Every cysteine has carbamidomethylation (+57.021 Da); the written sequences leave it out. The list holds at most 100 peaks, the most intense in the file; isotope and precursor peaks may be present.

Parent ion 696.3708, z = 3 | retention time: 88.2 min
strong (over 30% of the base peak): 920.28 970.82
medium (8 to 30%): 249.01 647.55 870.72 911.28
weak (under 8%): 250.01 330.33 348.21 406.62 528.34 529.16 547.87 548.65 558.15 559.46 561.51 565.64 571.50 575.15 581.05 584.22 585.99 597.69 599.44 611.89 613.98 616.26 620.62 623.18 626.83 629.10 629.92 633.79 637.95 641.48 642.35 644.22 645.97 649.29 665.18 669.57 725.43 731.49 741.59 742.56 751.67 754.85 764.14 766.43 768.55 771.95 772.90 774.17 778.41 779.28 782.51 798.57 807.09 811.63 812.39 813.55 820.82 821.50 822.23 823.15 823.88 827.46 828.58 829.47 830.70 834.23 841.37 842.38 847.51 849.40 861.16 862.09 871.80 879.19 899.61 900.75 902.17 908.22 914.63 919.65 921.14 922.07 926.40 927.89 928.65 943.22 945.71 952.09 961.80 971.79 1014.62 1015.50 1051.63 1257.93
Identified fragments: {"249.01": "y2", "741.59": "b7", "764.14": "b15++", "870.72": "b17++", "920.28": "b18++", "970.82": "b19++", "647.55": "b19+++", "585.99": "y11-H2O++", "829.47": "y16-H2O++", "943.22": "y18-H2O++", "620.62": "b13-H2O++", "911.28": "b18-H2O++", "961.80": "b19-H2O++"}
Peptide: ALVKLTDGTN[Deamidated]GADLRNVVTE
Confidence: fairly high, 95%
Calculated monoisotopic mass: 2086.0906 Da | Precursor error: -0.0 ppm | Intensity explained: 60% | Cleavages seen: 5 of 19 | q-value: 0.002 | Species: Schizosaccharomyces pombe | Residues whose order the peaks leave open: A1-D7, G8-R15, N16-V17

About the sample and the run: The sample was taken from Schizosaccharomyces pombe OY26. Recorded for this sample: strain: oy26; material: whole cell lysate; extract: in-gel digest with GluC. Digestion: Glu-C. Spectra were acquired by CID fragmentation; the instrument was LTQ Orbitrap Elite. The fragment scans are low resolution (about ±0.5 m/z).